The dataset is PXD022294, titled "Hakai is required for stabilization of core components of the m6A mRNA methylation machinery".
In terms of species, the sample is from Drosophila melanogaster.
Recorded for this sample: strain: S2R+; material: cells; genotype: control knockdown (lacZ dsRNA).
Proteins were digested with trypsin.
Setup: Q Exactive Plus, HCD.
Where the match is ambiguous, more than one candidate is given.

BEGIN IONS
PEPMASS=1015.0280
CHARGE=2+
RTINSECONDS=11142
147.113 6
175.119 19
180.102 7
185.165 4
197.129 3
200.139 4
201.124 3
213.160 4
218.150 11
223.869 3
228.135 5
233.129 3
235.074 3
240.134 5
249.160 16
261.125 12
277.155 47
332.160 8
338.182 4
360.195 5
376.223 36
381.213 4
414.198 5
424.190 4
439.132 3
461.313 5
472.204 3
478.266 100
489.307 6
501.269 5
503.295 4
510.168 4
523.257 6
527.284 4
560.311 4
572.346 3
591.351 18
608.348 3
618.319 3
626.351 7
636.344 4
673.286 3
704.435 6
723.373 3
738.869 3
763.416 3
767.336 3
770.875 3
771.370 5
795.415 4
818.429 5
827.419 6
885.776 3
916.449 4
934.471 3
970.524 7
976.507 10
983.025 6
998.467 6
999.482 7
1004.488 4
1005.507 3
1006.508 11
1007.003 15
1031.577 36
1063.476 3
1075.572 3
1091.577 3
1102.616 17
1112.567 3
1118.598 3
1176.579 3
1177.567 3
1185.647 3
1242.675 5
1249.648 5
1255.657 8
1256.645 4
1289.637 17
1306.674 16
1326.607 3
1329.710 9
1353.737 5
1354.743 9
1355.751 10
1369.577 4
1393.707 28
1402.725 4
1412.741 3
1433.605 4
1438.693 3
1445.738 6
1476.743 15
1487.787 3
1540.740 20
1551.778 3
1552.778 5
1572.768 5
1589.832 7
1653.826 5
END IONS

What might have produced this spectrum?
- YLVIM(+15.99)SGM(+15.99)APTELLPYAK (0.90)

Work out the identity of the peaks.
y1	147.113
y2	218.150
y3	381.213
y4	478.266
y5	591.351
y6	704.435
y9	1031.577
y10	1102.616
y11	1249.648
y12	1306.674
y13	1393.707
y14	1540.740
y14^2+	770.875
y15	1653.826
y15^2+	827.419
b2	277.155
b3	376.223
b4	489.307
b5	636.344
b6	723.373
b9	998.467
b13	1438.693
b14	1551.778
y2-H2O	200.139
y2-NH3	201.124
y11-CH4SO	1185.647
y12-CH4SO	1242.675
y12-NH3	1289.637
y13-CH4SO	1329.710
y14-CH4SO	1476.743
y15-CH4SO	1589.832
y15-CH4SO^2+	795.415
b5-CH4SO	572.346
b9-CH4SO	934.471
b14-CH4SO	1487.787
a2	249.160
a4	461.313
a5	608.348
precursor-CH4SO^2+	983.025
precursor-NH3^2+	1006.508
int(LV-CO)	185.165
int(LV)	213.160
int(M(+15.99)S)	235.074
int(IM(+15.99))	261.125
int(PYA)	332.160
int(VIM(+15.99))	360.195
int(M(+15.99)SGM(+15.99))	439.132
y14^2+ M+1	771.370
precursor-NH3^2+ M+1	1007.003
b14 M+1	1552.778
Likely also present: NLADIVIPQEYGLTPQEK, 2+, precursor 1014.54. Ions: b2 228.135, b4 414.198, y4 501.269, b5 527.284, b6 626.351, y12 1402.725